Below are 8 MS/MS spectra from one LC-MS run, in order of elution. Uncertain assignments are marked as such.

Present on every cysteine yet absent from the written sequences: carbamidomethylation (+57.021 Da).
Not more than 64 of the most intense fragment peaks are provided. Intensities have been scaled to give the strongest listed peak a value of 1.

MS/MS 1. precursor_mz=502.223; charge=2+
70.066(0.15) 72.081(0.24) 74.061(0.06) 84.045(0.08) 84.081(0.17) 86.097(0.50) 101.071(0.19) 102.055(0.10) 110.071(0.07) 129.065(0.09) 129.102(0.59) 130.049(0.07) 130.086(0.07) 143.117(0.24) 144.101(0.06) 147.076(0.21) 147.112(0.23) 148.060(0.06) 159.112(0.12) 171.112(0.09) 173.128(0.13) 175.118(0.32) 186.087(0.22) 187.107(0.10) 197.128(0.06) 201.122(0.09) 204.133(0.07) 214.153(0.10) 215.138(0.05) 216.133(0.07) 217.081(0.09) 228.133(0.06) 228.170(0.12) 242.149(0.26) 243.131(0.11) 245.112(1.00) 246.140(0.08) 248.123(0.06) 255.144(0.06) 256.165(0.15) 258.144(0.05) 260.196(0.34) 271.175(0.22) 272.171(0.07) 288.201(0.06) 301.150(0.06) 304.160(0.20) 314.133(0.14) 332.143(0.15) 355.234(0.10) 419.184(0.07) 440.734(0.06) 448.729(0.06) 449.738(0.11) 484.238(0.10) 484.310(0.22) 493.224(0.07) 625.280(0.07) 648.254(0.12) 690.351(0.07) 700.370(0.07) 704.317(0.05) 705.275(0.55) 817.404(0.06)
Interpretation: GAGLGGGN[+0.9840]DER (0.70); or GAGIGGGN[+0.9840]DER (0.25)
Precursor neutral mass: 1002.431 Da
Fragment ions, taking the likeliest candidate: E-H2O immonium = 84.045, L/I immonium = 86.097, a2 = 101.071, E immonium = 102.055, b2 = 129.065, y1 = 175.118, b3 = 186.087, internal GLG = 228.133, internal AGL = 242.149, y2 = 304.160, y3 = 419.184, y6 = 648.254, y7 = 705.275

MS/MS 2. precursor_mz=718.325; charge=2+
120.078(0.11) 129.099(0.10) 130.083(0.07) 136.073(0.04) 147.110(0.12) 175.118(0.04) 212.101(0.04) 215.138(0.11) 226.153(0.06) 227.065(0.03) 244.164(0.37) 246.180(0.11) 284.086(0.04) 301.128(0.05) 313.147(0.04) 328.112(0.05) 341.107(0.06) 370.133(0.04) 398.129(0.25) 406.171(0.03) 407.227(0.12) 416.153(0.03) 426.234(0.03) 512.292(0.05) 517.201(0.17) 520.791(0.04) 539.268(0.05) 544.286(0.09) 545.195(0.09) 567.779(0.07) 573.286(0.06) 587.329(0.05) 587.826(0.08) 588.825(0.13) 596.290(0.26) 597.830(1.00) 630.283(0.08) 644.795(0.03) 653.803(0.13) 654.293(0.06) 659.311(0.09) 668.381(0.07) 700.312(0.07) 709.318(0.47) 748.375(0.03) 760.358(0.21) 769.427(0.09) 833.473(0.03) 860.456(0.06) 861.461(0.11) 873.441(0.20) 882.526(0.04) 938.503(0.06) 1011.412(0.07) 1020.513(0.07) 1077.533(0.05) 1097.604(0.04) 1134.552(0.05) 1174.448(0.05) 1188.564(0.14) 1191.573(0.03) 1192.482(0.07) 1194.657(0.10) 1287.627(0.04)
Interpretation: EN[+0.9840]GGGFLTDHYPK (0.99)
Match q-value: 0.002 | Precursor neutral mass: 1434.635 Da | Order not fixed by the main ion series: none
Fragment ions: F immonium = 120.078, y1-NH3 = 130.083, Y immonium = 136.073, y1 = 147.110, internal LT = 215.138, y2-H2O = 226.153, b2-H2O = 227.065, y2 = 244.164, b3-H2O = 284.086, internal HY = 301.128, b4-H2O = 341.107, b5-H2O = 398.129, y3 = 407.227, internal DHY = 416.153, internal TDHY = 517.201, y9++ = 539.268, y4 = 544.286, b6-H2O = 545.195, y10++ = 567.779, y11++ = 596.290, y12-H2O++ = 644.795, y12++ = 653.803, y5 = 659.311, p-H2O++ = 709.318, y6 = 760.358, y7 = 873.441, b10-H2O = 1011.412, y8 = 1020.513, y9 = 1077.533, y10 = 1134.552, y11 = 1191.573, b11 = 1192.482

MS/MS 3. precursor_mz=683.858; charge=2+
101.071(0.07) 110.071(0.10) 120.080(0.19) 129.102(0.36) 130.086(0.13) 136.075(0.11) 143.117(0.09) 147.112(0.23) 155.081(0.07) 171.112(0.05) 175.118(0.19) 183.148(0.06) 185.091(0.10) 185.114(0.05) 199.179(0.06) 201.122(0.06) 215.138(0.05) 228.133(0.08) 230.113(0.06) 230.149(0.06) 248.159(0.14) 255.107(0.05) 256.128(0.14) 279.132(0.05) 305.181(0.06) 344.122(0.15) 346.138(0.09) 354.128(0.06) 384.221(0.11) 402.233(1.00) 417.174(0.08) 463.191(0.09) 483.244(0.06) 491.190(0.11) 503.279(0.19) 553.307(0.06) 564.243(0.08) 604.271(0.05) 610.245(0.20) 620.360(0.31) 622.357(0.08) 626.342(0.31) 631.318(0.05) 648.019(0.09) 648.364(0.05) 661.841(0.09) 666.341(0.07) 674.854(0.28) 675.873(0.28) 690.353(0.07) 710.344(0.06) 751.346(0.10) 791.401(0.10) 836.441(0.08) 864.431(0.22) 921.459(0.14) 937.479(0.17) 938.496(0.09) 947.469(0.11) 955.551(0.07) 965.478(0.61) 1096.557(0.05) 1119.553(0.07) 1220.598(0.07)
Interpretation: DRGQFFITPGTK (0.99)
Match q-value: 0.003 | Precursor neutral mass: 1365.701 Da | Order not fixed by the main ion series: R2-F6
Fragment ions: Q immonium = 101.071, F immonium = 120.080, y1-H2O = 129.102, y1-NH3 = 130.086, y1 = 147.112, internal PG = 155.081, internal IT = 215.138, y2-H2O = 230.149, y2 = 248.159, b2-NH3 = 255.107, internal TPG = 256.128, y3 = 305.181, y4-H2O = 384.221, y4 = 402.233, b8++ = 483.244, y5 = 503.279, y11++ = 626.342, p-H2O++ = 674.854, b6 = 751.346, a7 = 836.441, b7 = 864.431, a8 = 937.479, b8-H2O = 947.469, b8 = 965.478, b10 = 1119.553, b11 = 1220.598

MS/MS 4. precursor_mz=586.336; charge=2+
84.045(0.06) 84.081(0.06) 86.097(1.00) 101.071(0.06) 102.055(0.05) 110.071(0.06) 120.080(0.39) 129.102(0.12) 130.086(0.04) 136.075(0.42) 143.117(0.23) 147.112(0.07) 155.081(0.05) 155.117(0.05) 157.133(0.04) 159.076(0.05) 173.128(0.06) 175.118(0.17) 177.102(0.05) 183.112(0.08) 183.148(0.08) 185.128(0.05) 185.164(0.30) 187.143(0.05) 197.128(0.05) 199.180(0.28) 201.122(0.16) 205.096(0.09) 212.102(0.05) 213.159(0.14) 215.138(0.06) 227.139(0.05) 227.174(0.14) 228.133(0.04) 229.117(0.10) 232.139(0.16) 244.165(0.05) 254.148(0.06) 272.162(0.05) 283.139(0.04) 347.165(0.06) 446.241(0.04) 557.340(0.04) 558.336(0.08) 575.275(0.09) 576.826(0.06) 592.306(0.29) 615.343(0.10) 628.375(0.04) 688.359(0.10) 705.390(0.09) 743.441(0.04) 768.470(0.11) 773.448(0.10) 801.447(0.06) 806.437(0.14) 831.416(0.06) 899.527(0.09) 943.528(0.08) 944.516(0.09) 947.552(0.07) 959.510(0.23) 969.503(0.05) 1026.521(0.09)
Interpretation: IVGTLLEVN[+0.9840]GR (0.99)
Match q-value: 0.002 | Precursor neutral mass: 1170.657 Da | Order not fixed by the main ion series: I1-V2, G3-T4, E7-V8
Fragment ions: E-H2O immonium = 84.045, L/I immonium = 86.097, E immonium = 102.055, y1 = 175.118, a2 = 185.164, b2 = 213.159, y2 = 232.139, y3 = 347.165, y5 = 575.275, y6 = 688.359, y7 = 801.447, y9 = 959.510

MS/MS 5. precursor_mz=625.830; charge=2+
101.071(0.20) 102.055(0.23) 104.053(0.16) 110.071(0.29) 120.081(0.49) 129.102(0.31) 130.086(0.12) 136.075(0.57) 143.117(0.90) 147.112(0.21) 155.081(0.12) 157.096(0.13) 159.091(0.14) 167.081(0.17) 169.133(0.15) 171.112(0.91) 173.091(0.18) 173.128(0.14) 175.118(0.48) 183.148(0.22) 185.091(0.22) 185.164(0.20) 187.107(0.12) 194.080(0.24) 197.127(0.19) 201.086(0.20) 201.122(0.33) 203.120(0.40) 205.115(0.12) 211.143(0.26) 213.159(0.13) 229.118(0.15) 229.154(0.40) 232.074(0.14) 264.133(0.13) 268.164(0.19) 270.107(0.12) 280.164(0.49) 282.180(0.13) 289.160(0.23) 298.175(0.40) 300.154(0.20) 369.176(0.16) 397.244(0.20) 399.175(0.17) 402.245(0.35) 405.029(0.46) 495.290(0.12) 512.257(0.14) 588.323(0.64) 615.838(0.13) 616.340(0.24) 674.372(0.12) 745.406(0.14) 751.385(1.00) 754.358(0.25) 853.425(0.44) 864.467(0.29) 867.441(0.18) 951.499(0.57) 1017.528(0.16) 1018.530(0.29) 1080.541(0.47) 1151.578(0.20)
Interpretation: not identified
Precursor neutral mass: 1249.645 Da

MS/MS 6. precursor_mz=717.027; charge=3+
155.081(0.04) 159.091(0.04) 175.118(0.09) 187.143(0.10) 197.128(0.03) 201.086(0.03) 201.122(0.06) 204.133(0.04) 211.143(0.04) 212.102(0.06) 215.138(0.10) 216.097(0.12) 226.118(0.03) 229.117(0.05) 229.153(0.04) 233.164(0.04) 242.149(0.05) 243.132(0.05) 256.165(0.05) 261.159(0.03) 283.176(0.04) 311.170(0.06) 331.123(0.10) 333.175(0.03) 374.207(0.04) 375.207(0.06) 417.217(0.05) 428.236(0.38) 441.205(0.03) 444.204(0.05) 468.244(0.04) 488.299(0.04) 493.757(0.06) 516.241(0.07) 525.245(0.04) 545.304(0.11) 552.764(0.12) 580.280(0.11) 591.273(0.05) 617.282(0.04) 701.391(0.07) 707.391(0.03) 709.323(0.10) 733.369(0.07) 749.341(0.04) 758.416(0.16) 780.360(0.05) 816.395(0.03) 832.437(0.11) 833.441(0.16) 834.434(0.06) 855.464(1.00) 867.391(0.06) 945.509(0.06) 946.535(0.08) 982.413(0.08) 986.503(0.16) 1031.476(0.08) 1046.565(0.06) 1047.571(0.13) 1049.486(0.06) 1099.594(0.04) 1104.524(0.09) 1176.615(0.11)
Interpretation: SEEIFAAAQ[+0.9840]TLMPGGVSSPVR as its M+1 isotope (0.85); or none of these (0.15)
Precursor neutral mass: 2148.059 Da (M+1 peak) | Order not fixed by the main ion series: S1-T10, G15-V16, S17-V20
Fragment ions: internal PG = 155.081, y1 = 175.118, internal TL-CO = 187.143, internal PV = 197.128, internal AQ[+0.9840] = 201.086, internal PGG = 212.102, internal TL = 215.138, internal IF-CO = 233.164, internal EI = 243.132, internal IF = 261.159, internal PGGV = 311.170, y9++ = 428.236, y10++ = 493.757, y5 = 545.304, y7 = 701.391, y8 = 758.416, y9 = 855.464, y10 = 986.503, b10-H2O = 1031.476, b10 = 1049.486, y11 = 1099.594

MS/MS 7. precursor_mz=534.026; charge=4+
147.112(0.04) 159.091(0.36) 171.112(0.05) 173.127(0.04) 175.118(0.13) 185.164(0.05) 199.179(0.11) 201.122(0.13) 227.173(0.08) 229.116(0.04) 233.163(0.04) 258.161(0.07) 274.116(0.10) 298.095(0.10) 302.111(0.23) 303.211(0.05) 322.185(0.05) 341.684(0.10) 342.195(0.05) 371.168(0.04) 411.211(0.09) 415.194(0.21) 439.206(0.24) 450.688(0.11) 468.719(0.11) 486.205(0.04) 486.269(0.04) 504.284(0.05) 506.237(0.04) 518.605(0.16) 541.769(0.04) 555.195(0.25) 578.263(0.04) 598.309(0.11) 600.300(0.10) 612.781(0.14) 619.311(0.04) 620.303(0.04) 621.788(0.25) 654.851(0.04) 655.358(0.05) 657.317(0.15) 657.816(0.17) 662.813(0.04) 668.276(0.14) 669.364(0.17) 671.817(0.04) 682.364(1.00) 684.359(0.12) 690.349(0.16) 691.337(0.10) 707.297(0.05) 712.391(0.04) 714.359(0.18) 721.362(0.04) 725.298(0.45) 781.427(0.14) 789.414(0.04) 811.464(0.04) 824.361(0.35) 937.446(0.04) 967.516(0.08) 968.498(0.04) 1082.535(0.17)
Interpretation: CHAEGIGVILDWVPGHFPK as its M+1 isotope (0.50); or CHAEGIGVIIDWVPGHFPK as its M+1 isotope (0.50)
Precursor neutral mass: 2132.075 Da (M+1 peak)
Fragment ions, taking the likeliest candidate: y1 = 147.112, W immonium = 159.091, internal GI = 171.112, internal IL-CO = 199.179, internal LD-CO = 201.122, internal IL = 227.173, internal LD = 229.116, internal DW-CO = 274.116, b2 = 298.095, internal DW = 302.111, y6++ = 341.684, internal LDW = 415.194, internal PGHF = 439.206, y9++ = 541.769, b5 = 555.195, y10++ = 598.309, y11++ = 654.851, y11++ iso1 = 655.358, b6 = 668.276, y6 = 682.364, b7-H2O = 707.297, b7 = 725.298, y7 = 781.427, b8 = 824.361, b9 = 937.446, y8 = 967.516, y9 = 1082.535

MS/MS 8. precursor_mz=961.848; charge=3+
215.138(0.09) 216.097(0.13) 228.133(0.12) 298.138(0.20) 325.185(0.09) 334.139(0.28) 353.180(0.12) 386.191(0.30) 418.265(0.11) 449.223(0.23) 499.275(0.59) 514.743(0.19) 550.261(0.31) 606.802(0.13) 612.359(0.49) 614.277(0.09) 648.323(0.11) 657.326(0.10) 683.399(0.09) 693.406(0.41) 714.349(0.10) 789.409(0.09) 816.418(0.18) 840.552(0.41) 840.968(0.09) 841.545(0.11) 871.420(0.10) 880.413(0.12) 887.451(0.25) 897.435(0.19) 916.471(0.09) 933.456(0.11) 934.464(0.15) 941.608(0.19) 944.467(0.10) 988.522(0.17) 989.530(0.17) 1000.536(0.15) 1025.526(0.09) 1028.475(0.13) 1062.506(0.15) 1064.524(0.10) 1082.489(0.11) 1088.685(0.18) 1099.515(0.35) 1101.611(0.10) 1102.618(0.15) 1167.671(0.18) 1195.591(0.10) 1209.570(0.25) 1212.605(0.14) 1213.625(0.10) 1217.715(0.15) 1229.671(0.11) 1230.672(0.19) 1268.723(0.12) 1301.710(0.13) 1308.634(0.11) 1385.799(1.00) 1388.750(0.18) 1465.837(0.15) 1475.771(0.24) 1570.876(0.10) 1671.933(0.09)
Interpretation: no peptide assigned
Precursor neutral mass: 2882.522 Da

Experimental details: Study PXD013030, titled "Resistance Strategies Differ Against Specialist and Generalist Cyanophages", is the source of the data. Sample details: organism: Synechococcus; treatment: cyanophage infection. Digestion of the proteins employed trypsin. MS2 spectra: HCD, acquired on Q Exactive.